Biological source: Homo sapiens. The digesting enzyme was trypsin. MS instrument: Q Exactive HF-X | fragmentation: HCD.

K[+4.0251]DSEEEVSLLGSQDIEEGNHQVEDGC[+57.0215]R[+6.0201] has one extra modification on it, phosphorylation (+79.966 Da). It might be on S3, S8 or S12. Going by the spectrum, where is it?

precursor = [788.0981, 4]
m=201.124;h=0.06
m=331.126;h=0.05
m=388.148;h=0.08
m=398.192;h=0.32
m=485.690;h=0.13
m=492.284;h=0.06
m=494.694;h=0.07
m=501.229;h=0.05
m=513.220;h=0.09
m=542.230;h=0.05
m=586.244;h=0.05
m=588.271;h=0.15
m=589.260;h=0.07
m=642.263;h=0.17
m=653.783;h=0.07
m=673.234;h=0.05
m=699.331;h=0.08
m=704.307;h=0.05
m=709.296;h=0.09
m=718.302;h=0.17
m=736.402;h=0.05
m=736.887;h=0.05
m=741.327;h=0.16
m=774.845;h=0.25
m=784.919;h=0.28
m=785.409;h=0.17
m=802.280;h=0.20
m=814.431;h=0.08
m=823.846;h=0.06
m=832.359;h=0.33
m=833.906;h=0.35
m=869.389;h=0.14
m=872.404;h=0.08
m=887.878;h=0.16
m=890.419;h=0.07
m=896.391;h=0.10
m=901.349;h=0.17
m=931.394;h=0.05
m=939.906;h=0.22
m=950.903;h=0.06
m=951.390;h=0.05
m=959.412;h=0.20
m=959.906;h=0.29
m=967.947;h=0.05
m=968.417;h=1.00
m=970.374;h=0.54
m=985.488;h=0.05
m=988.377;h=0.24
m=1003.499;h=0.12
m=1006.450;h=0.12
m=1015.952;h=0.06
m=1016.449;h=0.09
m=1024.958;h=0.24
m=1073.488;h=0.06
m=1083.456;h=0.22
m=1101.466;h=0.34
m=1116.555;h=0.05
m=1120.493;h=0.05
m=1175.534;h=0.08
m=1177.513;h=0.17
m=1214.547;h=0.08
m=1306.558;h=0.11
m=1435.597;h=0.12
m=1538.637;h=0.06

The site that agrees with b5 at 673.234, b6 at 802.280 and b7 at 901.349 is S3 and not S8. Agreement with y17(2+) at 968.417, y18(2+) at 1024.958 and b9 at 1101.466 is found for S3 but not for S12. The residue carrying it is S3: K[+4.0251]DS[+79.9663]EEEVSLLGSQDIEEGNHQVEDGC[+57.0215]R[+6.0201].

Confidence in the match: secure, 99%
Peak identities:
ion	m/z
y17(2+)	968.417
b8-H2O	970.374
b9	1101.466
y14(2+)	832.359
y3	398.192
y17-NH3(2+)	959.906
y13(2+)	774.845
y18(2+)	1024.958
b8	988.377
y16(2+)	939.906
b9-H2O	1083.456
b6	802.280
y17-H2O(2+)	959.412
b7	901.349
y12(2+)	718.302
y10	1177.513
y5	642.263
y6	741.327
y15-NH3(2+)	887.878
y7	869.389
b8-H2O(2+)	485.690
y12	1435.597
y8	1006.450
b9-H3PO4	1003.499
y11	1306.558
y15(2+)	896.391
y4	513.220
y12-H2O(2+)	709.296
y18-NH3(2+)	1016.449
int(GSQD)	388.148
b10	1214.547
y11(2+)	653.783
y10(2+)	589.260
b8(2+)	494.694
int(SL)	201.124
y14-NH3(2+)	823.846
y18-H2O(2+)	1015.952
b6-H3PO4	704.307
int(SQD)	331.126
y16-NH3(2+)	931.394
b5	673.234
y9	1120.493
b9-H2O(2+)	542.230